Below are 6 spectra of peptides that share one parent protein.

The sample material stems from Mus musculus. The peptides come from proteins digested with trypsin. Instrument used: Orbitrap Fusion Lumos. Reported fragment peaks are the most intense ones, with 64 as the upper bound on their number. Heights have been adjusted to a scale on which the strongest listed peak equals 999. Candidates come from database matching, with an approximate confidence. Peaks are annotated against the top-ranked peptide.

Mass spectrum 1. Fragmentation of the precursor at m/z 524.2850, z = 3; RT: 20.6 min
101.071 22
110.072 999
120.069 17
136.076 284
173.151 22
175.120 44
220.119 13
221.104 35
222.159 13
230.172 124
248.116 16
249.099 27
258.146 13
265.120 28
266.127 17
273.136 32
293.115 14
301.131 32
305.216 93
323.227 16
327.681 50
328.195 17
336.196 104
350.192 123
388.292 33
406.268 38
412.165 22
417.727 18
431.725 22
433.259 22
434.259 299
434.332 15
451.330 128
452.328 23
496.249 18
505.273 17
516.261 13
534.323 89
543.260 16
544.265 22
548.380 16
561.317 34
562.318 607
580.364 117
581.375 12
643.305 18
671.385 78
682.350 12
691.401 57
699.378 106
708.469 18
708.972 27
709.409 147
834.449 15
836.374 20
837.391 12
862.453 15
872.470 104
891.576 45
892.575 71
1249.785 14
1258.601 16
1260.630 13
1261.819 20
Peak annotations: y2 +EK[TMTpro] at 580.364; y3 +E at 709.409; y4 +Y at 872.470; y5^2 +H at 505.273; b1 +[TMTpro]-E at 434.259; b2 +Q at 562.318; b3 +H at 699.378; b3^2 at 350.192; b4 +Y at 862.453; b4^2 at 431.725; b5^2 +E at 496.249; y3-H2O at 691.401; b3-NH3 at 682.350; a1 at 406.268; a2 at 534.323; a3 at 671.385; a4 at 834.449; int(YE-CO) at 265.120; int(QH) at 266.127; int(HY-CO) at 273.136; int(YE) at 293.115; int(HY) at 301.131; Q immonium at 101.071; H immonium at 110.072; Y immonium at 136.076; cleaved tag at 305.216
Candidate: [TMTpro]-EQHYEEK[TMTpro]
Estimated confidence: confident, 99%
Next best: nothing close

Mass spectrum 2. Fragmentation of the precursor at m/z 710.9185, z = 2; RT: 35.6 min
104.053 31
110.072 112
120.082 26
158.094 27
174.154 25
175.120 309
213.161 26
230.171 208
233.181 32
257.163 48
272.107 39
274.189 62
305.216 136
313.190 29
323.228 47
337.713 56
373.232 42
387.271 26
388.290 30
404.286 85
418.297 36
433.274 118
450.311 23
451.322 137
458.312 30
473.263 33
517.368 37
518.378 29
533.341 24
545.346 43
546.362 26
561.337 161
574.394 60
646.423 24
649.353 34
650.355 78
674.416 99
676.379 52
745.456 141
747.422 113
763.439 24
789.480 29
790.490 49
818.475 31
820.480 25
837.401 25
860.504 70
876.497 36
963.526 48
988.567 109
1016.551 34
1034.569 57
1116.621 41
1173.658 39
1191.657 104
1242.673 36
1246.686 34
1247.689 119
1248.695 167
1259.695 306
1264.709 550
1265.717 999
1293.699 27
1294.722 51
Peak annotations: y1 +R at 175.120; y2 +V at 274.189; y3 +I at 387.271; y4 +A at 458.312; y5 +S at 545.346; y6 +M at 676.379; y7 +A at 747.422; y8 +I at 860.504; y9 +Q at 988.567; b1 +[TMTpro]-Q at 433.274; b2 +Q at 561.337; b3 +I at 674.416; b4 +A at 745.456; b5 +M at 876.497; b6 +S at 963.526; b7 +A at 1034.569; y1-NH3 at 158.094; y2-NH3 at 257.163; b7-H2O at 1016.551; a2 at 533.341; a3 at 646.423; int(QIA) at 313.190; M immonium at 104.053; cleaved tag at 305.216
Candidate: [TMTpro]-QQIAMSAIVR
Estimated confidence: confident, 99%
Next best: nothing close

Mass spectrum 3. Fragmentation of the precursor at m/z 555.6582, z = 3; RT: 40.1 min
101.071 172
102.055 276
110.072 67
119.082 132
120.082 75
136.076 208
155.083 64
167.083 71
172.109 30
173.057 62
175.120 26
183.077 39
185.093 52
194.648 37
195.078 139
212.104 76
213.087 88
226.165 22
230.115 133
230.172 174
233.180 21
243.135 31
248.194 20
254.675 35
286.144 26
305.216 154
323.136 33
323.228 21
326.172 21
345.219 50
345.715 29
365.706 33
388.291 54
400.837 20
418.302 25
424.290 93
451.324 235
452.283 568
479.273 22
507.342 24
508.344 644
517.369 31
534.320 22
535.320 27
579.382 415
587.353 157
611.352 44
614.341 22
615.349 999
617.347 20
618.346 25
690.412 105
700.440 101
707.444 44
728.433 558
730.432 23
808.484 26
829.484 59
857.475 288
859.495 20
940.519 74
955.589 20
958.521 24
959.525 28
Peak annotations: y1 +K[TMTpro] at 451.324; y1^2 at 226.165; y2 +G at 508.344; y2^2 at 254.675; y3 +A at 579.382; y4 +Q at 707.444; y5 +T at 808.484; b1 +[TMTpro]-F at 452.283; b2 +Y at 615.349; b3 +L at 728.433; b4 +E at 857.475; b5 +T at 958.521; y4-NH3 at 690.412; y4-NH3^2 at 345.715; b5-H2O at 940.519; a1 at 424.290; a2 at 587.353; a3 at 700.440; a4 at 829.484; int(TQ-H2O) at 212.104; int(TQ) at 230.115; int(LE) at 243.135; Q immonium at 101.071; E immonium at 102.055; F immonium at 120.082; Y immonium at 136.076; cleaved tag at 305.216; b5 13C at 959.525
Candidate: [TMTpro]-FYLETQAGK[TMTpro]
Estimated confidence: confident, 99%
Next best: nothing close

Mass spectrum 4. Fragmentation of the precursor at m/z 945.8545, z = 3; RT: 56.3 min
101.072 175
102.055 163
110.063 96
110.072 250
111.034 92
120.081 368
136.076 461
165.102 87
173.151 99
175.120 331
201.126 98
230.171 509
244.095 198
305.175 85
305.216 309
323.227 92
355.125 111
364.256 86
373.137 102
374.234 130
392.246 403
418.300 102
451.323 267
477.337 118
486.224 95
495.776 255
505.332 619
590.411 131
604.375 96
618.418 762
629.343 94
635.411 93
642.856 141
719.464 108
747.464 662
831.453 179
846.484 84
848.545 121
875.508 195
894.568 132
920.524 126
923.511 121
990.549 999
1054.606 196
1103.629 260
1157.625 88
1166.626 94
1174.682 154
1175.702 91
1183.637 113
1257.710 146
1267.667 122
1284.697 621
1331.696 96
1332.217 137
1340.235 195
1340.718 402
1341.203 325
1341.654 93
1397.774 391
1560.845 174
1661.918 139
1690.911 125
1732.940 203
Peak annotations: y1 +R at 175.120; y5 at 894.568; y6 +C[Carbamidomethyl] at 1054.606; y7 +E at 1183.637; y8 +T at 1284.697; y8^2 at 642.856; y9 +I at 1397.774; y10 +Y at 1560.845; y11 +T at 1661.918; y11^2 at 831.453; y12 +A at 1732.940; y13^2 +L at 923.511; b1 +[TMTpro]-S at 392.246; b2 +L at 505.332; b3 +L at 618.418; b4 +E at 747.464; b5 +Q at 875.508; b6 +D at 990.549; b7 +L at 1103.629; b8 +A at 1174.682; y7-NH3 at 1166.626; y8-NH3 at 1267.667; b8-NH3 at 1157.625; b9-H2O at 1257.710; a1 at 364.256; a2 at 477.337; a3 at 590.411; a4 at 719.464; int(SL) at 201.126; int(QD) at 244.095; int(EQD-H2O) at 355.125; int(EQD) at 373.137; int(LEQD) at 486.224; Q immonium at 101.072; E immonium at 102.055; Y immonium at 136.076; cleaved tag at 305.216
Candidate: [TMTpro]-SLLEQDLATYITEC[Carbamidomethyl]SSLK[TMTpro]R
Estimated confidence: confident, 99%
Next best: nothing close

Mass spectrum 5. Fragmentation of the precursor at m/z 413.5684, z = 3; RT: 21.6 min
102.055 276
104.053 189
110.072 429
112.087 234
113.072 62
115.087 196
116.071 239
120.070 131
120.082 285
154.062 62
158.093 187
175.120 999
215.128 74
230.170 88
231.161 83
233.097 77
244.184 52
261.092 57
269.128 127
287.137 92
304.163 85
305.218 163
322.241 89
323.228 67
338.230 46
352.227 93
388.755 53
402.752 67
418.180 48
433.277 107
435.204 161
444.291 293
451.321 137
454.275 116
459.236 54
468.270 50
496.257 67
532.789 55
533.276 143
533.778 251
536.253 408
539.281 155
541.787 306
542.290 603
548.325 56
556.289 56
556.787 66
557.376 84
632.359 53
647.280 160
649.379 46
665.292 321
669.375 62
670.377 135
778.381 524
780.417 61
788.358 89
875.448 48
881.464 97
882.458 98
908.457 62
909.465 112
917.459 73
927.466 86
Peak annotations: y1 +R at 175.120; y2 +E at 304.163; y3 +M at 435.204; y4 +T at 536.253; y5 +E at 665.292; y6 +L at 778.381; b1^2 +[TMTpro]-R at 231.161; b3^2 +LE at 352.227; b4^2 +T at 402.752; b5^2 +M at 468.270; b6^2 +E at 532.789; y1-NH3 at 158.093; y2-NH3 at 287.137; y3-NH3 at 418.180; y5-H2O at 647.280; b2-NH3 at 557.376; E immonium at 102.055; M immonium at 104.053; R-NH3 immonium at 112.087; cleaved tag at 305.218
Candidate: [TMTpro]-RLETMER
Estimated confidence: confident, 99%
Next best: nothing close

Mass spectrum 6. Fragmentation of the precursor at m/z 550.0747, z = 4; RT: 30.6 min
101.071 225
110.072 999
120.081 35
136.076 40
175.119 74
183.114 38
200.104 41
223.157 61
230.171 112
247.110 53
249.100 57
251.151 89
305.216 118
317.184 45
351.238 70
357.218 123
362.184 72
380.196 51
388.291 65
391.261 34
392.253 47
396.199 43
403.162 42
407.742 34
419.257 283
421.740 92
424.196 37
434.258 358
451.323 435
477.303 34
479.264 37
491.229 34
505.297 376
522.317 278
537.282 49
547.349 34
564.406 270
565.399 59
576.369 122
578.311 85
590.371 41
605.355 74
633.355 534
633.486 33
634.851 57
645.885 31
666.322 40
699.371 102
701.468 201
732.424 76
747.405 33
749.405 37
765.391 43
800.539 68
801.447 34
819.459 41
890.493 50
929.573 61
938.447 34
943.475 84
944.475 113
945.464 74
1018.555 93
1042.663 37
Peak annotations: y1 +K[TMTpro] at 451.323; y2 +L at 564.406; y3 +H at 701.468; y3^2 at 351.238; y4 +V at 800.539; y5 +E at 929.573; y6 +L at 1042.663; y7^2 +H at 590.371; y11^3 at 522.317; b1 +[TMTpro]-E at 434.258; b2 +A at 505.297; b3 +Q at 633.355; b4 +V at 732.424; b5 +S at 819.459; b6 +A at 890.493; b7 +Q at 1018.555; b8^2 +H at 578.311; b9^2 +L at 634.851; b10^2 +E at 699.371; y4-NH3^2 at 392.253; y8-NH3^2 at 645.885; b5-H2O at 801.447; a2 at 477.303; a3 at 605.355; int(AQ) at 200.104; int(HL-CO) at 223.157; int(HL) at 251.151; int(HLE-H2O) at 362.184; int(HLE) at 380.196; int(SAQH) at 424.196; int(HLEV) at 479.264; Q immonium at 101.071; H immonium at 110.072; cleaved tag at 305.216
Candidate: [TMTpro]-EAQVSAQHLEVHLK[TMTpro]
Estimated confidence: confident, 99%
Next best: nothing close

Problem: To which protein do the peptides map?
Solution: Citron Rho-interacting kinase (Cit, P49025).